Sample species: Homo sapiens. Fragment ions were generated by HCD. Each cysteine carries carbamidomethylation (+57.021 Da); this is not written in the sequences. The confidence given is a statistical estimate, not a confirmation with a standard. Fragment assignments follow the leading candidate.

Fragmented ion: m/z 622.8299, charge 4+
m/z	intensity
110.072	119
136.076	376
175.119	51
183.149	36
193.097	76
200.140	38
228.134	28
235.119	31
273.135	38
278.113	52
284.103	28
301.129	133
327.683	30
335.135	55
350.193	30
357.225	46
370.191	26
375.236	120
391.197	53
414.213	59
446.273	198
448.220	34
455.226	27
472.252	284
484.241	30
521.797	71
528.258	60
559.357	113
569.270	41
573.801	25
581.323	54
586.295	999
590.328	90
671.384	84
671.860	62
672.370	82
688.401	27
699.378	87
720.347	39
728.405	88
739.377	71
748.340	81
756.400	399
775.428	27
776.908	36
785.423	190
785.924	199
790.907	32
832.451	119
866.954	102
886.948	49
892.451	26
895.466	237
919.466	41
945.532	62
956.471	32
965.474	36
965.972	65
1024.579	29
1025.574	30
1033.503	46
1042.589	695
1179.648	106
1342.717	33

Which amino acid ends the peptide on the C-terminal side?
Residue: arginine (R).

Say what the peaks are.
110.07 → imm H
136.08 → imm Y
175.12 → y1
200.14 → NL-CO internal
228.13 → NL internal
235.12 → HP internal
273.14 → YH-CO internal
278.11 → YN internal
301.13 → YH internal
335.14 → GYN internal
350.19 → b6^2+
357.23 → b3
370.19 → b7-NH3^2+
375.24 → y3
391.20 → YNL internal
414.21 → LYH internal
446.27 → y4
448.22 → NLGY internal
455.23 → b4-NH3
472.25 → b4
484.24 → PLGSE internal
521.80 → y10^2+
528.26 → NLYH internal
559.36 → y5
569.27 → b5-NH3
573.80 → b10^2+
581.32 → y11-H2O^2+
586.30 → b5
590.33 → y11^2+
671.38 → a6
671.86 → y12^2+
688.40 → y6
699.38 → b6
728.41 → y13^2+
739.38 → b7-NH3
756.40 → b7
775.43 → y7
776.91 → y14-NH3^2+
785.42 → y14^2+
785.92 → y14^2+ isotope
832.45 → y8
866.95 → y15^2+
886.95 → y16-NH3^2+
892.45 → b16-NH3^2+
895.47 → y16^2+
919.47 → b8
945.53 → y9
956.47 → b17-H2O^2+
965.47 → b17^2+
965.97 → b17^2+ isotope
1024.58 → y10-H2O
1025.57 → y10-H2O isotope
1033.50 → b9
1042.59 → y10
1179.65 → y11
1342.72 → y12

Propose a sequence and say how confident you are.
RSLDNLGYNLYHPLGSELASIR
Confidence: 99%
Next best: -

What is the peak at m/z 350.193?
For m/z 350.193, the assignment is b6^2+: the first 6 residues (RSLDNL), charge 2+.

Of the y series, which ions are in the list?
y1, y3, y4, y5, y6, y7, y8, y9, y10, y11, y12, y13, y14, y15 and y16.

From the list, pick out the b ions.
b3, b4, b5, b6, b7, b8, b9, b10 and b17.